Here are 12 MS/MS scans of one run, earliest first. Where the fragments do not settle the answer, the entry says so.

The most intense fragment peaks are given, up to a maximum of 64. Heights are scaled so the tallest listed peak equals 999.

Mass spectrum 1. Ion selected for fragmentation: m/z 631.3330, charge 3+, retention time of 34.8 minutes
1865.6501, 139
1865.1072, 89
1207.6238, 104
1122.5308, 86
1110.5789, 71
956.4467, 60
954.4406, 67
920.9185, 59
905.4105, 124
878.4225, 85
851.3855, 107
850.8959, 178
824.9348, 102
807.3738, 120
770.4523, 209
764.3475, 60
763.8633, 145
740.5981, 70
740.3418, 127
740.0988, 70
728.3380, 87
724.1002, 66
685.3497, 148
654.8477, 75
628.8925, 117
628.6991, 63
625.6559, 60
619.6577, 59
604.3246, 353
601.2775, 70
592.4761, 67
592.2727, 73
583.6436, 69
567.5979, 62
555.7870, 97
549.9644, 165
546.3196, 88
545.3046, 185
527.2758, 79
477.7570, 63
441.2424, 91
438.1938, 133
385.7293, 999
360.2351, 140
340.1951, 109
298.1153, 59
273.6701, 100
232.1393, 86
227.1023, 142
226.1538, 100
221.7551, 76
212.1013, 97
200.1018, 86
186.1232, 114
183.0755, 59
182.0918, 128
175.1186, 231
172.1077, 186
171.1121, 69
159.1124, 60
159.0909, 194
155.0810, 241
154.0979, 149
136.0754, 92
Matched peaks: 175.1186: y1 | 227.1023: b2-H2O | 340.1951: internal-PNK | 385.7293: y6++ | 438.1938: b4-H2O | 441.2424: internal-TPNK | 545.3046: y4 | 549.9644: y15+++ | 583.6436: y16+++ | 604.3246: y11++ | 625.6559: prec-NH3+++ | 654.8477: y12++ | 685.3497: b6 | 770.4523: y6 | 1110.5789: y10 | 1122.5308: b11
Sequences that fit:
1. (+42.01)-TTPNKTPPGADPKQLER (highly likely)
From protein: Anaphase-promoting complex subunit 10 (ANAPC10, Q9UM13); Location: 2-18; Taxon: Homo sapiens; Observed mass: 1890.977 Da

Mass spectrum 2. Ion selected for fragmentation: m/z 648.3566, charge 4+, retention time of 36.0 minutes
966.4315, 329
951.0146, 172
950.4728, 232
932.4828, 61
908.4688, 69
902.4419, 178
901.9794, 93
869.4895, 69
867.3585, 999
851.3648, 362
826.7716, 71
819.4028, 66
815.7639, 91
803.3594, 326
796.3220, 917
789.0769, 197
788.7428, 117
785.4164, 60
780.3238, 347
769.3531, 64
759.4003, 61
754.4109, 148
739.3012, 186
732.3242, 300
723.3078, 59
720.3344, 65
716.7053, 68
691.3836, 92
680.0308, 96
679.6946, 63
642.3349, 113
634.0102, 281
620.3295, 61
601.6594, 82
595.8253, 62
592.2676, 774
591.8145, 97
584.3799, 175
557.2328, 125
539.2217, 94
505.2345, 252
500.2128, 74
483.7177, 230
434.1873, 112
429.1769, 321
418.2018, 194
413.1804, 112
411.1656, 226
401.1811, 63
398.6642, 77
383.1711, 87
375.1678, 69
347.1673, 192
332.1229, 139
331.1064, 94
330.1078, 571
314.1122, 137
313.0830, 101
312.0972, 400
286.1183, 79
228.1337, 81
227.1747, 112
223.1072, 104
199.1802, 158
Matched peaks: 199.1802: a2 | 227.1747: b2 | 591.8145: y22++++ | 601.6594: y17+++ | 634.0102: y18+++ | 679.6946: y19+++ | 680.0308: y19+++ isotope | 691.3836: b6 | 788.7428: y22+++ | 789.0769: y22+++ isotope | 901.9794: y17++
Sequences that fit:
1. LLAQQHPPPDRQAVPGRPGPFPSK (about even)
Observed mass: 2589.397 Da

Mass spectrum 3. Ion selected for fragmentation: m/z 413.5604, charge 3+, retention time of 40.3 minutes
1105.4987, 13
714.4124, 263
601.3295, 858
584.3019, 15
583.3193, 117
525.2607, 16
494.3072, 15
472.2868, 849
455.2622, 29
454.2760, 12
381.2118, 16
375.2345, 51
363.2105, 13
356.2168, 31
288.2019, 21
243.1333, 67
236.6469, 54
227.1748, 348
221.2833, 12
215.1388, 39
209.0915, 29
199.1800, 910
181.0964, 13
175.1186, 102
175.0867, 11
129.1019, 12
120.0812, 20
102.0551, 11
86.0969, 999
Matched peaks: 86.0969: L/I immonium | 102.0551: E immonium | 120.0812: F immonium | 129.1019: y1-H2O | 199.1800: internal-LL-CO | 215.1388: internal-EL-CO | 227.1748: internal-LL | 243.1333: internal-EL | 356.2168: internal-ELL | 381.2118: y3 | 525.2607: y5 | 583.3193: b5-H2O | 584.3019: b5-NH3 | 601.3295: b5 | 714.4124: b6
Sequences that fit:
1. KETELLGSFSK (more likely than not)
Observed mass: 1237.659 Da

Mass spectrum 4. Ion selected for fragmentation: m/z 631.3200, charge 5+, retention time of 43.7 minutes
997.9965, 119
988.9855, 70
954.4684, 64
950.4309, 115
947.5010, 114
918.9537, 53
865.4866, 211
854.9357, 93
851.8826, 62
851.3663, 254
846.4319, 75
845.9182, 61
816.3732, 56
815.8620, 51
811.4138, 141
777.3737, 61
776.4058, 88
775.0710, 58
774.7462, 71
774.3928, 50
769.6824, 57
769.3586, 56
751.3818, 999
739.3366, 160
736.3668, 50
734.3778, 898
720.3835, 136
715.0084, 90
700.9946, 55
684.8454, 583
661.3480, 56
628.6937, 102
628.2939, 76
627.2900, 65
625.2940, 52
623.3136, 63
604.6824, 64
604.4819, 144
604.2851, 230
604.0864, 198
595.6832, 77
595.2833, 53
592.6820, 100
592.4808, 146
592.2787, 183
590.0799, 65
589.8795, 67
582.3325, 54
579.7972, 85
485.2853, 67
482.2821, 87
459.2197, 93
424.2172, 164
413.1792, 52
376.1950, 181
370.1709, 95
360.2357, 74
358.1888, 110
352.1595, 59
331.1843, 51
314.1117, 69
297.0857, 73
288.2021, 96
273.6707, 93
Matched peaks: 370.1709: internal-PGSQ | 376.1950: y7++ | 482.2821: y4 | 579.7972: y11++ | 623.3136: y12++ | 684.8454: b13++ | 734.3778: b14++ | 751.3818: y7 | 774.3928: b15-NH3++ | 811.4138: b16++ | 845.9182: b17-H2O++ | 854.9357: b17++ | 918.9537: b18++ | 947.5010: y9 | 954.4684: b19++ | 988.9855: b20-H2O++ | 997.9965: b20++
Sequences that fit:
1. AARPEIADRATSEVPGSQASPNPVPGDGLHR (highly likely)
From protein: Target of EGR1 protein 1 (TOE1, Q96GM8); Location: 409-439; Taxon: Homo sapiens; Observed mass: 3151.564 Da

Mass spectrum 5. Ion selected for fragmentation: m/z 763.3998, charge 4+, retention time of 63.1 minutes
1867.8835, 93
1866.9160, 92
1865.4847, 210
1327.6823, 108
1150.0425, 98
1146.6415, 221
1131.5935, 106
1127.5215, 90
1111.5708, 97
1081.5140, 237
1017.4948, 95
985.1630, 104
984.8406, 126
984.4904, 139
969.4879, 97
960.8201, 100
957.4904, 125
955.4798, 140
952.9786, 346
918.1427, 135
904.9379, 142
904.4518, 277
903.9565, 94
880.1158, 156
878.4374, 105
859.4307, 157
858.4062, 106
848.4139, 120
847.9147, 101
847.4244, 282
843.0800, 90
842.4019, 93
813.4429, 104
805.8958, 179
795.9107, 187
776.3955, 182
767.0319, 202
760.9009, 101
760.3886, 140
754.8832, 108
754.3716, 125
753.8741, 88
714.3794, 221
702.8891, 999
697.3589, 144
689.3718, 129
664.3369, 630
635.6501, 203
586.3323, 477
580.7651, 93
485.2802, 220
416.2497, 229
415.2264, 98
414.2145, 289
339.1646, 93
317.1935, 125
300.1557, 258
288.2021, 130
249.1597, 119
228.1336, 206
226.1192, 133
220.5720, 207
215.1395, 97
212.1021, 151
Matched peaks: 300.1557: b3 | 317.1935: y3 | 414.2145: y4-H2O | 635.6501: y18+++ | 702.8891: y13++ | 760.3886: y14++ | 767.0319: y22+++ | 795.9107: y15++ | 847.4244: y16++ | 880.1158: y25+++ | 904.4518: y17++ | 952.9786: y18++ | 960.8201: y27+++ | 1017.4948: y19++ | 1081.5140: y21++ | 1146.6415: b11 | 1150.0425: y22++
Sequences that fit:
1. VAELLLLHGAEPNCADPATLTRPVHDAAR (highly likely)
Observed mass: 3049.570 Da

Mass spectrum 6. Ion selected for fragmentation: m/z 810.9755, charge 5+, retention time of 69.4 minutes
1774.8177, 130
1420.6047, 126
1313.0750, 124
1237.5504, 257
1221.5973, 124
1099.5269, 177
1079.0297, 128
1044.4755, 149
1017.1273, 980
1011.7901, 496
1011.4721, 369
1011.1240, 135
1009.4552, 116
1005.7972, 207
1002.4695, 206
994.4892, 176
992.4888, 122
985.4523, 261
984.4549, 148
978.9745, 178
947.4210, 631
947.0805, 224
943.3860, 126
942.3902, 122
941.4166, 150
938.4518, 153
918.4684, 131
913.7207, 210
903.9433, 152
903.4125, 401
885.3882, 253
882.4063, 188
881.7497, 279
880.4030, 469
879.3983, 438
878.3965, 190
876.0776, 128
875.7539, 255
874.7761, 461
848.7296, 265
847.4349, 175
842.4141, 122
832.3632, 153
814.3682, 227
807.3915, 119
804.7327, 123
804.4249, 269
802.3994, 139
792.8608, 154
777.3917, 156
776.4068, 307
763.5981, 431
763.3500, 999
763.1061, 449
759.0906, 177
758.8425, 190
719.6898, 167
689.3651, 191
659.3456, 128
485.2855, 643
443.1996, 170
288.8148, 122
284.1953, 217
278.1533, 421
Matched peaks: 278.1533: y2 | 814.3682: b8-H2O | 832.3632: b8 | 885.3882: b9-H2O | 903.4125: b9 | 947.0805: y25+++ | 947.4210: y25+++ isotope | 984.4549: b10-H2O | 985.4523: b10-NH3 | 1002.4695: b10 | 1017.1273: y27+++ | 1099.5269: b11 | 1313.0750: b25-NH3++
Sequences that fit:
1. TEAQSLDSAVPLTNGDTEDDADKMHVDREFAVVTDMK (about even)
Observed mass: 4049.841 Da

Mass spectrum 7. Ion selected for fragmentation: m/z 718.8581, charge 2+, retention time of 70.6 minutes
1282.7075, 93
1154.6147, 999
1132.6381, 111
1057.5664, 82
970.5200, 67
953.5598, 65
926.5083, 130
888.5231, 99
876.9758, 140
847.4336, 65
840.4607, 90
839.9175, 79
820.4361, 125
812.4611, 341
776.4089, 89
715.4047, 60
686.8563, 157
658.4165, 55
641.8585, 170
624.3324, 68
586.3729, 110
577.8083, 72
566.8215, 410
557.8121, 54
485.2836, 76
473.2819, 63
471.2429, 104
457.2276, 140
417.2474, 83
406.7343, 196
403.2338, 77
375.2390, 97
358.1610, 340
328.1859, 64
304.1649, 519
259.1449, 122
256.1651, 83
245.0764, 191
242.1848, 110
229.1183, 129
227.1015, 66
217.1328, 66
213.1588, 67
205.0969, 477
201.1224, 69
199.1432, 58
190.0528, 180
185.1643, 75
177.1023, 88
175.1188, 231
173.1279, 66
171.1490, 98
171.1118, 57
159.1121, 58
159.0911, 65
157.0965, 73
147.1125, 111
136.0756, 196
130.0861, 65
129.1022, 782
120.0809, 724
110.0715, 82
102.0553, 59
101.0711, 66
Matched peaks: 102.0553: E immonium | 120.0809: F immonium | 175.1188: y1 | 190.0528: b1 | 304.1649: y2 | 417.2474: y3 | 557.8121: y9-H2O++ | 566.8215: y9++ | 624.3324: y10++ | 658.4165: y5 | 686.8563: prec-CH4SO++ | 888.5231: y7 | 1132.6381: y9
Sequences that fit:
1. (+42.01)-M(+15.99)DPFTEKLLER (almost certain)
From protein: Anillin (ANLN, Q9NQW6); Location: 1-11; Taxon: Homo sapiens; Observed mass: 1435.702 Da
Likely also present: FGVVLDEIKPSSAPELQAVR (3+, m/z 719.06): 205.0969: b2 | 403.2338: b4 | 473.2819: y4 | 715.4047: y6 | 812.4611: y7 | 1057.5664: y10 | 1154.6147: y11 | 1282.7075: y12

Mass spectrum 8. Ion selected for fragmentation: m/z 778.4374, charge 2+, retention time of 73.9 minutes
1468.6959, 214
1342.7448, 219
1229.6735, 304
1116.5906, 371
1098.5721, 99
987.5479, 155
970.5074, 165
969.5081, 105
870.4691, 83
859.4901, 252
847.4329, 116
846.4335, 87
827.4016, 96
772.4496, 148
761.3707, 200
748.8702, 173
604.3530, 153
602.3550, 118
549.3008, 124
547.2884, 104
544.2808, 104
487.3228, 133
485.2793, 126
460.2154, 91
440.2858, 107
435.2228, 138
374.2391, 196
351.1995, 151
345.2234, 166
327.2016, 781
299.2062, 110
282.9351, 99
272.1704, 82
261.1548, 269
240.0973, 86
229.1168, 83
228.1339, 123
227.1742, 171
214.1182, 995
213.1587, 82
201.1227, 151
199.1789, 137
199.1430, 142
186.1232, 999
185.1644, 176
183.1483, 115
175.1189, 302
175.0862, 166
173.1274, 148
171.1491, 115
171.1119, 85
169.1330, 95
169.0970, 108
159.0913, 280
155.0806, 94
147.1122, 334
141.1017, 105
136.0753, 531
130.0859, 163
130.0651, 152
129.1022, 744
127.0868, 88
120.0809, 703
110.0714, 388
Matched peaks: 129.1022: y1-H2O | 130.0859: y1-NH3 | 147.1122: y1 | 171.1119: internal-GI | 185.1644: internal-VL-CO | 186.1232: a2 | 199.1789: internal-LL-CO | 201.1227: internal-ID-CO | 213.1587: internal-VL | 214.1182: b2 | 227.1742: internal-LL | 228.1339: internal-LN | 229.1168: internal-ID | 261.1548: y2 | 299.2062: a3 | 327.2016: b3 | 374.2391: y3 | 440.2858: b4 | 487.3228: y4 | 602.3550: y5 | 772.4496: y7 | 859.4901: y8 | 970.5074: y9-NH3 | 987.5479: y9 | 1098.5721: y10-H2O | 1116.5906: y10 | 1229.6735: y11 | 1342.7448: y12
Sequences that fit:
1. NVLLEQSGIDILNK (almost certain)
From protein: F-actin-uncapping protein LRRC16A (CARMIL1, Q5VZK9); Location: 820-833; Taxon: Homo sapiens; Observed mass: 1554.860 Da

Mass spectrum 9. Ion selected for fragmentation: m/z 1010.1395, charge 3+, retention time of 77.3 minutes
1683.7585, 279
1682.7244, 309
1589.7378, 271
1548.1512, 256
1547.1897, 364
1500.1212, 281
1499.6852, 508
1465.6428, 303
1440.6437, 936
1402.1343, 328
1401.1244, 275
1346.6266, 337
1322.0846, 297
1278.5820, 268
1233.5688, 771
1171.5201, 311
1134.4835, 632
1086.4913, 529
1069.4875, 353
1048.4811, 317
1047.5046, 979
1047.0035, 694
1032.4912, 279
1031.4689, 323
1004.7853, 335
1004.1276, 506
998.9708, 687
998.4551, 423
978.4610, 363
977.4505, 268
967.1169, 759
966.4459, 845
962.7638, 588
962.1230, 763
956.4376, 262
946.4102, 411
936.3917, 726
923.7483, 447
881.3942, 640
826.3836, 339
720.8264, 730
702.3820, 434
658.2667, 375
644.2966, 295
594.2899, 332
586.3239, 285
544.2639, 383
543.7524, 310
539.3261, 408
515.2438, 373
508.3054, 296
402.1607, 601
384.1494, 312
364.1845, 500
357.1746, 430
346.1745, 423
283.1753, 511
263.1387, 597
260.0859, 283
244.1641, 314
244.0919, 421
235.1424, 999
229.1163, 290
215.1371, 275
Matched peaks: 384.1494: internal-PGGGD | 543.7524: b10++ | 644.2966: b6 | 720.8264: y14++ | 936.3917: y9 | 967.1169: y29+++ | 1004.1276: prec-H2O+++ | 1047.0035: b21++ | 1047.5046: b21++ isotope | 1069.4875: b10-NH3 | 1086.4913: b10 | 1233.5688: b11 | 1440.6437: y14 | 1682.7244: y18
Sequences that fit:
1. ERTAADELEAFLGGGAPGGRHPGGGDYEEL (about even)
Observed mass: 3027.397 Da

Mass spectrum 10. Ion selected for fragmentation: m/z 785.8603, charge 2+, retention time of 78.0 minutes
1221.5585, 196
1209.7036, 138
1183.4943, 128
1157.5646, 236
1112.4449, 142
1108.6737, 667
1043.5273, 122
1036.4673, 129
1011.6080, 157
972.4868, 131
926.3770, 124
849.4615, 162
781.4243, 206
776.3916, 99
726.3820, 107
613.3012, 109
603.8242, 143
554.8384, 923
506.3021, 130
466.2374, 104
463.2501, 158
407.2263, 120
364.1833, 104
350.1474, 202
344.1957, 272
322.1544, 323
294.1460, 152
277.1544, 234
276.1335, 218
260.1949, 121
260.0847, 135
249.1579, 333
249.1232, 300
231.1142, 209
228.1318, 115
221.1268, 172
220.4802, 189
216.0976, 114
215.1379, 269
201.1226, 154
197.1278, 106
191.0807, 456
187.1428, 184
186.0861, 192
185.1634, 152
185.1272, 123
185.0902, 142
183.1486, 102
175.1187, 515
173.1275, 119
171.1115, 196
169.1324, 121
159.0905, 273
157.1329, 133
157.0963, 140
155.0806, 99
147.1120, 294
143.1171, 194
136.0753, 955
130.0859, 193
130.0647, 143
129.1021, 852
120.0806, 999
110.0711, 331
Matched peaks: 120.0806: F immonium | 136.0753: Y immonium | 159.0905: W immonium | 175.1187: y1 | 322.1544: a2 | 350.1474: b2 | 466.2374: y3 | 613.3012: y4 | 726.3820: y5 | 972.4868: y7-CH4SO | 1036.4673: y7 | 1043.5273: y8-CH4SO | 1157.5646: y9-CH4SO | 1221.5585: y9
Sequences that fit:
1. YWNAYM(+15.99)LFYQR (almost certain)
From protein: Ubiquitin carboxyl-terminal hydrolase 24 (USP24, Q9UPU5); Location: 2031-2041; Taxon: Homo sapiens; Observed mass: 1569.706 Da

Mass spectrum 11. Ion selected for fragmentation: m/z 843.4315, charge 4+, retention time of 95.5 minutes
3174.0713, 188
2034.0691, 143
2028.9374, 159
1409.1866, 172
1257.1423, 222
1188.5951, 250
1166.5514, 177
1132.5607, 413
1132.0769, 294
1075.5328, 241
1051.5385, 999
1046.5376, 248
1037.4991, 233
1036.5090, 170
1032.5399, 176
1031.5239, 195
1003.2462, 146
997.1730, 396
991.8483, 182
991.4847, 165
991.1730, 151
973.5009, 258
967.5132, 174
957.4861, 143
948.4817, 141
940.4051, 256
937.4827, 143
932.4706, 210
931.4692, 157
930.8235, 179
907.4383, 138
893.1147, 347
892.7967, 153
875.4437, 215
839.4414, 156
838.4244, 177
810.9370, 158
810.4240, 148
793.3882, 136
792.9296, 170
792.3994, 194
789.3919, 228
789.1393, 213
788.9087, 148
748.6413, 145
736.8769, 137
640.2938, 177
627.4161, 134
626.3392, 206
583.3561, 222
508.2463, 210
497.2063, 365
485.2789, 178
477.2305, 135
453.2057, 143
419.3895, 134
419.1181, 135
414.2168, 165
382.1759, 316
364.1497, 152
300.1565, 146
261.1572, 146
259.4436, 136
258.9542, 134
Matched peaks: 364.1497: internal-YAE | 382.1759: b3 | 453.2057: b4 | 477.2305: internal-YAEL | 497.2063: y4 | 640.2938: y11++ | 810.4240: y14++ | 838.4244: y22+++ | 892.7967: y23+++ | 931.4692: b16-H2O++ | 940.4051: y8 | 973.5009: y25+++ | 991.1730: b26+++ | 997.1730: y26+++ | 1046.5376: b18++ | 1051.5385: y27+++ | 1075.5328: y19++ | 1132.0769: y20++ | 1188.5951: y21++ | 1257.1423: y22++
Sequences that fit:
1. AFYAELYHIISSNLEKIVNPKGEEKPSMY (highly likely)
From protein: Proteasome activator complex subunit 2 (PSME2, Q9UL46); Location: 211-239; Taxon: Homo sapiens; Observed mass: 3369.697 Da

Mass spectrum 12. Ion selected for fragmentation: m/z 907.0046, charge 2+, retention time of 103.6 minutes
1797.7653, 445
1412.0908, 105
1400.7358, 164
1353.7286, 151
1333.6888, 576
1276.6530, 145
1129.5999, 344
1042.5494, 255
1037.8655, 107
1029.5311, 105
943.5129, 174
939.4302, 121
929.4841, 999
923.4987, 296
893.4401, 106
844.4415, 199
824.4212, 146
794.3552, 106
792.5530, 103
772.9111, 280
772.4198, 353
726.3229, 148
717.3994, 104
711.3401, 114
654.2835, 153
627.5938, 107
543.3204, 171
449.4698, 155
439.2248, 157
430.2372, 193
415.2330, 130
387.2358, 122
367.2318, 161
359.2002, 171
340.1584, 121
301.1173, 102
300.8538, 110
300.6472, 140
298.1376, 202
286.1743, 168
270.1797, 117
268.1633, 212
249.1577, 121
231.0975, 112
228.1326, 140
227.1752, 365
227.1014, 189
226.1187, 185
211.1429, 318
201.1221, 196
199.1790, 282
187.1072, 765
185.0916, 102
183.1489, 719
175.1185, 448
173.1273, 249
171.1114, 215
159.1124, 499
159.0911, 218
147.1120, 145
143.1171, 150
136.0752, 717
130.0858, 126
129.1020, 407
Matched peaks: 129.1020: a2 | 175.1185: y1 | 268.1633: internal-GLP | 270.1797: b3 | 367.2318: b4 | 415.2330: internal-PIGF | 717.3994: y6 | 772.4198: y14++ | 929.4841: y8 | 1129.5999: y10 | 1276.6530: y11 | 1333.6888: y12
Sequences that fit:
1. VGLPIGFSLPDCLQVVR (almost certain)
From protein: Ubiquitin-associated protein 1 (UBAP1, Q9NZ09); Location: 34-50; Taxon: Homo sapiens; Observed mass: 1811.995 Da
Likely also present: EAPGSLLLCSAPSAAPEALVDSVIAPSR (3+, m/z 907.81): 298.1376: b3 | 359.2002: y3 | 430.2372: y4 | 543.3204: y5 | 943.5129: y9 | 1353.7286: y13

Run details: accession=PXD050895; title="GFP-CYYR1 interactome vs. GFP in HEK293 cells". Sample: Homo sapiens. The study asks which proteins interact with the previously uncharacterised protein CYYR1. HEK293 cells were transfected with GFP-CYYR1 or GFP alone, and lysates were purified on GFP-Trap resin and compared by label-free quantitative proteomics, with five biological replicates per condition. The sample: strain: HEK293; material: cell lysate; extract: GFP-Trap affinity pull-down. Proteins were digested with trypsin. Acquisition: HCD on Q Exactive HF-X.